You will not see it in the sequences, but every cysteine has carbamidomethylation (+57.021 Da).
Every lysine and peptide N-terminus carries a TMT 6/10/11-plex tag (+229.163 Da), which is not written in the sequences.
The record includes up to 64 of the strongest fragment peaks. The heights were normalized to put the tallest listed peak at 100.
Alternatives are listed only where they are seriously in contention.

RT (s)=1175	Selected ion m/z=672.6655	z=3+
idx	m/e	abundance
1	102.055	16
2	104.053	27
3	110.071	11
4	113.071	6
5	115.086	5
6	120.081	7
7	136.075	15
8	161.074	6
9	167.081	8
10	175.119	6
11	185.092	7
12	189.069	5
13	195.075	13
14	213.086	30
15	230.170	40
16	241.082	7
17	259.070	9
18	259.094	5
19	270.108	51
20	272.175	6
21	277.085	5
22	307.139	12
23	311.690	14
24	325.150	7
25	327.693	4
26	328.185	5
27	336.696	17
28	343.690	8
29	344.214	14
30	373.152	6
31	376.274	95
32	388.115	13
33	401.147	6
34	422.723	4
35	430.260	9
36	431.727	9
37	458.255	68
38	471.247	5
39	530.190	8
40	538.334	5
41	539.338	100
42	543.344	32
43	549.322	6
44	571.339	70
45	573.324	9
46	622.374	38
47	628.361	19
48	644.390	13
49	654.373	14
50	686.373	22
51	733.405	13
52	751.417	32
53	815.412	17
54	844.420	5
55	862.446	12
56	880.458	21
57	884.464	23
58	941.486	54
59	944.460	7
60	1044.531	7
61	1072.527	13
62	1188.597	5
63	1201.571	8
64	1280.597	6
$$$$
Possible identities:
#1 NNITPDGMEEM[Oxidation]YK	99%
PTMs: oxidation on M11
Formula: C80[13C]8H140N18[15N]2O29S2
Theoretical neutral mass: 2014.9746 Da
Precursor mass error: +0.1 ppm
Intensity explained: 79%
Protein's organism: Gallus gallus
Observed mass: 2014.975 Da
Stretches of unproven order: T4-D6
Peak identities: {"y2+": 539.338, "y1+": 376.274, "b3+": 571.339, "b2+": 458.255, "b7+": 941.486, "int. PDG": 270.108, "tag ion": 230.170, "y3-CH4SO+": 622.374, "a3+": 543.344, "y4-CH4SO+": 751.417, "int. PD": 213.086, "imm(M)": 104.053, "b6+": 884.464, "y3+": 686.373, "y5-CH4SO+": 880.458, "y4+": 815.412, "imm(E)": 102.055, "imm(Y)": 136.075, "y3-CH4SO++": 311.690, "b1+": 344.214, "b4-H2O+": 654.373, "b8+": 1072.527, "a2+": 430.260, "int. PDGME": 530.190, "b9+": 1201.571, "y3++": 343.690, "int. EE-H2O": 241.082, "y5+": 944.460, "a8+": 1044.531, "int. PD-CO": 185.092, "y9-CH4SO+": 1280.597, "int. PDGM": 401.147, "int. GM-CO": 161.074, "int. GM": 189.069, "int. EM[Oxidation]": 277.085, "int. EE": 259.094}

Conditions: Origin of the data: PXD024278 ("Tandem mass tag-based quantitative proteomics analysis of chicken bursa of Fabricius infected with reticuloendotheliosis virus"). The sample originates from Gallus gallus. Experimental condition: strain: specific-pathogen-free chicken; material: bursa of Fabricius; fraction: 5. The digest was prepared with trypsin. Mass spectrometer Q Exactive Plus, fragmentation HCD.